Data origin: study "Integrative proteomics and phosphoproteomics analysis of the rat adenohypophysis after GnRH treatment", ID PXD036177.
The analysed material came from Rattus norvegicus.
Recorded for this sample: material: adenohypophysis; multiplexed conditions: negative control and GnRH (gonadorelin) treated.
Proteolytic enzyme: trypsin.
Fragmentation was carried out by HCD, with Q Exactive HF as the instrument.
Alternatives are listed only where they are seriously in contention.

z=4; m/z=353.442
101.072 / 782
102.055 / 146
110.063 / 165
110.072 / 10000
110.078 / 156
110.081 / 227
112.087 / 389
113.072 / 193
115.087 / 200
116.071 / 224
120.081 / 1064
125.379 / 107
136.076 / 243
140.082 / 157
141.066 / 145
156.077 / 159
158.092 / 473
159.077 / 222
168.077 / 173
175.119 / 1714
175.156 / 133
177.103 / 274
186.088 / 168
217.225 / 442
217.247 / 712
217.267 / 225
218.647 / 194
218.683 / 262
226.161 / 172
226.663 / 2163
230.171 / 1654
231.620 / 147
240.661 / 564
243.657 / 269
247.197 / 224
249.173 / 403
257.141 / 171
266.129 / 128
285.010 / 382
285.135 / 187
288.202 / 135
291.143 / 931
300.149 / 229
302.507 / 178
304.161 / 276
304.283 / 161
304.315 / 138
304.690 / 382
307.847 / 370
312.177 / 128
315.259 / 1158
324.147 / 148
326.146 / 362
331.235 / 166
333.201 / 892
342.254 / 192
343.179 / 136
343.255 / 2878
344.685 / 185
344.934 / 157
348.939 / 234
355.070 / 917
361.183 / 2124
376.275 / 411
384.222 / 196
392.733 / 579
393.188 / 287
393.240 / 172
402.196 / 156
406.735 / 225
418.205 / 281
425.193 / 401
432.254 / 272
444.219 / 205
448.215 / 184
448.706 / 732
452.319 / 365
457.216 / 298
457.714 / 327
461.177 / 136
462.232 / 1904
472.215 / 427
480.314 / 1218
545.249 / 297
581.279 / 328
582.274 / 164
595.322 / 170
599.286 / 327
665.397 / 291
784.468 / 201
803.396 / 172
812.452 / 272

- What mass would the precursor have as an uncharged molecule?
  Evaluating 4 × (m/z − 1.00728) gives 1409.739 Da.

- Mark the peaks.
  175.119	y1 +R
304.161	y2 +E
361.183	y3 +G
462.232	y4 +T
231.620	y4^2+
599.286	y5 +H
300.149	y5^2+
402.196	y7^2+ +GF
343.255	b1 +(+229.16)-L
480.314	b2 +H
240.661	b2^2+
304.690	b3^2+ +Q
665.397	b4 +G
333.201	b4^2+
406.735	b5^2+ +F
158.092	y1-NH3
444.219	y4-H2O
581.279	y5-H2O
291.143	y5-H2O^2+
393.188	y7-H2O^2+
457.216	y8-H2O^2+
457.714	y8-NH3^2+
315.259	a1
452.319	a2
348.939	parent-H2O^4+
141.066	internal-TG-H2O
159.077	internal-TG
186.088	internal-QG
257.141	internal-FH-CO
285.135	internal-FH
101.072	imm. Q
102.055	imm. E
110.072	imm. H
112.087	imm. R-NH3
120.081	imm. F
230.171	tag ion

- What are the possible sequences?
  (+229.16)-LHQGFHTGER, almost certain

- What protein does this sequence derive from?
  Zinc finger protein 667 (Znf667, Q5MYW4), residues 161 to 170; the same sequence is also encoded elsewhere (other genes: 1).

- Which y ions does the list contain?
  y1, y2, y3, y4, y5 and y7.

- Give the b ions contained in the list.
  b1, b2, b3, b4 and b5.

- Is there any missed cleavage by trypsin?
  The peptide contains none.